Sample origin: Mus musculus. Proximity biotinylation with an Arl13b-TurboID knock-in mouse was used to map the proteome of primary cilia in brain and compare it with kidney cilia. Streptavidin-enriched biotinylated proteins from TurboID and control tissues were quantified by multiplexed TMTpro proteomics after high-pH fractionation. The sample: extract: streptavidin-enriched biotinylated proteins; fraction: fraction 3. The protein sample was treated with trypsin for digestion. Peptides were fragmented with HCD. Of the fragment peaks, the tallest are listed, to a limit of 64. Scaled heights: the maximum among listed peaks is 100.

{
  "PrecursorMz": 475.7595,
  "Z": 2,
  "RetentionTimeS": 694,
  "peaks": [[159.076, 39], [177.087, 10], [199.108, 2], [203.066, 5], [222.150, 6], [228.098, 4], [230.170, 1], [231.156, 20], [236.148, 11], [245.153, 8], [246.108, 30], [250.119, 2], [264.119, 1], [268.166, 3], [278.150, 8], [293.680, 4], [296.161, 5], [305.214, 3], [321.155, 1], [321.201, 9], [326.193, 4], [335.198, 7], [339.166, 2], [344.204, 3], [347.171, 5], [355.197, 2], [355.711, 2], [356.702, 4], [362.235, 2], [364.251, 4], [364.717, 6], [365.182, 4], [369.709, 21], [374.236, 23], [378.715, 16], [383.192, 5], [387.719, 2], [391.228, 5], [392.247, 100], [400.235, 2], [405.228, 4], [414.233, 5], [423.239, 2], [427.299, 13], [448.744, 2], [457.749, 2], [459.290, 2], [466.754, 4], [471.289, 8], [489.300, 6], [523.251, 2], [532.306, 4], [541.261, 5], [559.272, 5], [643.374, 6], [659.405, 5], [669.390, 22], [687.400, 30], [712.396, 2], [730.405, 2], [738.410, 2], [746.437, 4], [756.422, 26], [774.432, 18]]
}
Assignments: 159.076 y2-H2O; 177.087 y2; 199.108 int(PT); 246.108 y3-H2O; 264.119 y3; 278.150 int(PPT-H2O); 296.161 int(PPT); 305.214 intact tag; 364.251 a1; 383.192 int(PPTS); 392.247 b1; 466.754 precursor-H2O²⁺; 471.289 b2-H2O; 489.300 b2; 541.261 y6-H2O; 559.272 y6; 659.405 a4; 669.390 b4-H2O; 687.400 b4; 746.437 a5; 756.422 b5-H2O; 774.432 b5
Sequence: [+304.2071]-SPPTSAS
Estimated confidence: fairly high, 90%
Chemical formula: C34[13C]7H68N8[15N]2O15
Intensity explained: 60%
Bond coverage: 4 of 6
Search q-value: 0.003
Organism: Mus musculus
Neutral mass: 949.504 Da
Stretches of unproven order: P3-T4, A6-S7